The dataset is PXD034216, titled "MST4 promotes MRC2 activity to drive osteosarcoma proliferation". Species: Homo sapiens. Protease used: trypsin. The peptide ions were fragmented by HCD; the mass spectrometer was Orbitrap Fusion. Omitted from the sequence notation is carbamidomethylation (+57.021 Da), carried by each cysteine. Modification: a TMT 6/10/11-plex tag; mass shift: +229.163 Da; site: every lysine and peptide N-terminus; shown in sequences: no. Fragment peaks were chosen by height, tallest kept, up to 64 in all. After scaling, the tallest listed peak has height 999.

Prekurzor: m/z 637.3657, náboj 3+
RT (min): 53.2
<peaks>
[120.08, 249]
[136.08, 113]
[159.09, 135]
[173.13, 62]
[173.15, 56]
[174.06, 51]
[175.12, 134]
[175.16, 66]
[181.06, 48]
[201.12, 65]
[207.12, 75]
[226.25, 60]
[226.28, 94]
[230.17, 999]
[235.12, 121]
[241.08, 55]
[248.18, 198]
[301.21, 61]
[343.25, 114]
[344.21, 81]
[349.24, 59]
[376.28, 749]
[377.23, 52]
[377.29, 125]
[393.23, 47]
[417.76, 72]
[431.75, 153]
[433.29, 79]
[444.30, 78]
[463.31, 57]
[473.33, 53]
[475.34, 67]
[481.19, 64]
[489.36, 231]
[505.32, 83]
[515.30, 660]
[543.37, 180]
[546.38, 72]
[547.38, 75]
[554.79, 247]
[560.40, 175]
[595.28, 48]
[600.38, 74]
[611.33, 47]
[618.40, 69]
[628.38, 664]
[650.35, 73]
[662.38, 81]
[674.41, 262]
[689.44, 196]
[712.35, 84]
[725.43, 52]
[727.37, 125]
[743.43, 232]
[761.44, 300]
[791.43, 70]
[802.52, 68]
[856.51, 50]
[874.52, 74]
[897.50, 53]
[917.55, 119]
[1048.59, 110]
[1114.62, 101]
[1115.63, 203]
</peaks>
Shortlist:
1. AVDIPHMDIEALK	0.99
Modifications: only the fixed ones
Chemical formula: C80[13C]8H146N18[15N]2O24S
Theoretical neutral mass: 1909.0749 Da
Precursor error: +0.2 ppm
Matched intensity: 51%
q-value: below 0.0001
Residues whose order the peaks leave open: V2-D3
Ion assignments:
230.17 cleaved tag
301.21 b1
376.28 y1
431.75 b6++
481.19 int PHMD
489.36 y2
515.30 b3
543.37 y3-NH3
554.79 b8++
560.40 y3
611.33 b9++
628.38 b4
689.44 y4
725.43 b5
802.52 y5
917.55 y6
1048.59 y7